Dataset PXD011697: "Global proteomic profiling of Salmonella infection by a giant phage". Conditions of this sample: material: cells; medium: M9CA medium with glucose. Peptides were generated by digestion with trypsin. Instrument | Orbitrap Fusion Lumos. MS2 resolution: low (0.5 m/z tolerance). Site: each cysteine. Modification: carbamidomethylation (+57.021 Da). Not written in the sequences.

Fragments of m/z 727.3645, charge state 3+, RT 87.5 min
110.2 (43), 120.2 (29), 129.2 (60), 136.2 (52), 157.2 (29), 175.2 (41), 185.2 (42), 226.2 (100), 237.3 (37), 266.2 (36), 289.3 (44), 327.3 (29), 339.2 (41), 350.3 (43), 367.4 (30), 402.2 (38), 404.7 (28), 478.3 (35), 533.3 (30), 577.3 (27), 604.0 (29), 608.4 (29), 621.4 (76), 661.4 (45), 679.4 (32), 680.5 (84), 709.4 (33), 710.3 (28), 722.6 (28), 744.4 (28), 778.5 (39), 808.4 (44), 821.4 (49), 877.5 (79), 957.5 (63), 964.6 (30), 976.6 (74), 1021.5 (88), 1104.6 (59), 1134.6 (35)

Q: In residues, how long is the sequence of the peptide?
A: 20 residues long.

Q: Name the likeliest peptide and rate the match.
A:
1. YTTEINVPQIGGVM(ox)QMLGGR (98%)

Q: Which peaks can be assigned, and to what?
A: 1021.5 is y10, 680.5 is y13^2, 136.2 is Y immonium, 821.4 is b7, 661.4 is y6, 289.3 is y3, 808.4 is y7, 175.2 is y1, 402.2 is y4, 237.3 is a2, 1134.6 is y11, 964.6 is y9, 533.3 is y5, 157.2 is y1-H2O, 608.4 is b5, 404.7 is y7^2